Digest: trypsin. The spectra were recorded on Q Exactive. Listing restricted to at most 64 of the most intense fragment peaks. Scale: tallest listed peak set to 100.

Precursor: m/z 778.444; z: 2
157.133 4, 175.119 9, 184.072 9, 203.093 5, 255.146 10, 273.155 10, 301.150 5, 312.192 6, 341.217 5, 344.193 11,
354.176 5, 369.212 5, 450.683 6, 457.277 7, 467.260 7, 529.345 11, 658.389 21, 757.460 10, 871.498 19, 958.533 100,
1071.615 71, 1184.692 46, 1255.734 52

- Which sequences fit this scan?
  GSGVALLSNVEQLLR, probability 99%

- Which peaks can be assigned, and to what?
  175.119: y1, 529.345: y4, 658.389: y5, 757.460: y6, 871.498: y7, 958.533: y8, 1071.615: y9, 1184.692: y10, 1255.734: y11, 301.150: b4, 184.072: b3-H2O, 354.176: b5-H2O, 467.260: b6-H2O, 273.155: a4, 341.217: int(GVAL)

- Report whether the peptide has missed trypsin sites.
  None were missed.

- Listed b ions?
  b4.

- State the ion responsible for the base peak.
  You are looking at y8 at m/z 958.533, which corresponds to the last 8 residues (SNVEQLLR), charge 1+.